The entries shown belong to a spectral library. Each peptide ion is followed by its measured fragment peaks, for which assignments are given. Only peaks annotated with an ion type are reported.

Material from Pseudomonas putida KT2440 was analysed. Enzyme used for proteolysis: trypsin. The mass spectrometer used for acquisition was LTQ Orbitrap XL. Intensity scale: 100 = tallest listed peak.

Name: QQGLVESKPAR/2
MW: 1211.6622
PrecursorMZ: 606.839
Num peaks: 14
86.10 5 immonium L/I
175.12 4 y1+
239.12 2 b2-H2O+
240.10 5 b2-NH3+
257.12 4 b2+
297.12 22 b3-NH3+
343.21 18 y3+
410.20 14 b4-NH3+
558.34 16 y5+
597.83 97 parent-H2O++
598.33 100 parent-NH3++
687.38 36 y6+
786.45 28 y7+
956.55 26 y9+
Reliability: 0.99

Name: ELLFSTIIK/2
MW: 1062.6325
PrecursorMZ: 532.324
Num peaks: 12
84.08 6 immonium K-NH3
86.10 100 immonium L/I
102.06 2 a1+
120.08 35 immonium F
129.10 15 y1-H2O+
147.11 2 y1+
215.14 32 a2+
243.13 5 b2+
260.20 2 y2+
561.36 16 y5+
708.43 15 y6+
821.52 5 y7+
Reliability: 0.99